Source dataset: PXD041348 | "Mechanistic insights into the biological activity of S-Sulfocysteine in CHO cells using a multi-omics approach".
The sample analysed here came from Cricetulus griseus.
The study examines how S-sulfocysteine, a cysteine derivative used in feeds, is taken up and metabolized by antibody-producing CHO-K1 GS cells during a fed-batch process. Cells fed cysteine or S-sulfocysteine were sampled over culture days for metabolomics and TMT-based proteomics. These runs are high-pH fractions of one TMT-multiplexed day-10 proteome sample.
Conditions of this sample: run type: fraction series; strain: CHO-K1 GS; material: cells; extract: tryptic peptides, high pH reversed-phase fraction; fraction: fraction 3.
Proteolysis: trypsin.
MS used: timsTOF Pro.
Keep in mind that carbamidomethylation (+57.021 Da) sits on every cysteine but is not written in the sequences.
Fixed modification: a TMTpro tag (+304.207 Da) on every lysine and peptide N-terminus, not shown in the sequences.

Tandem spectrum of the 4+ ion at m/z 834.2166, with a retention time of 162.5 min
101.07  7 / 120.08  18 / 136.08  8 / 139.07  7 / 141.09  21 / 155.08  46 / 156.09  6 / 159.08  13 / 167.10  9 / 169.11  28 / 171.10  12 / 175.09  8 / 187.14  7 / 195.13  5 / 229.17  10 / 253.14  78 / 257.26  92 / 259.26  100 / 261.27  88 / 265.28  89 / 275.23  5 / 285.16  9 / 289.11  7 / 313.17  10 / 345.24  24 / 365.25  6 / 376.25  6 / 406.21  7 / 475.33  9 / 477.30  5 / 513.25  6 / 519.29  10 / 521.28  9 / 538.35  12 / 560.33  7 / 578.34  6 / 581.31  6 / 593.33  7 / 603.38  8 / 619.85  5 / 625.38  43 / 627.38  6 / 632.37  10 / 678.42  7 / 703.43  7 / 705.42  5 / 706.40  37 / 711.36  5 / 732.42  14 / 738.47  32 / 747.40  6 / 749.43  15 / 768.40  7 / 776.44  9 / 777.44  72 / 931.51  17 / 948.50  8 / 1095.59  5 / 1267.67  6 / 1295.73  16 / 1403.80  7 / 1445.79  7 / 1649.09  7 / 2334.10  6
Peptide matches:
1. ATTQAPGPPGLLDGTAGSSLTVDALLSSK (fairly confident)
Modifications: only the fixed ones
Elemental formula: C133[13C]14H247N33[15N]4O49
Theoretical neutral mass: 3332.8324 Da
Mass error: +1.5 ppm
Bonds covered: 10 of 28
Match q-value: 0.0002
Protein: Integrator complex assembly factor BRAT1 (Brat1, A0A8C2MC77)
Protein's organism: Cricetulus griseus
Measured neutral mass: 3332.837 Da
Order not fixed by the main ion series: P6-G7, P8-L11, L12-L25, S28-K29
Peak annotations:
777.44,b5
625.38,y3
706.40,b4
738.47,y4
931.51,b7
1295.73,b11
538.35,y2
519.29,PGPPGL internal
560.33,b3-H2O
593.33,PPGLLD internal
406.21,PGPPG internal
578.34,b3
376.25,b1
477.30,b2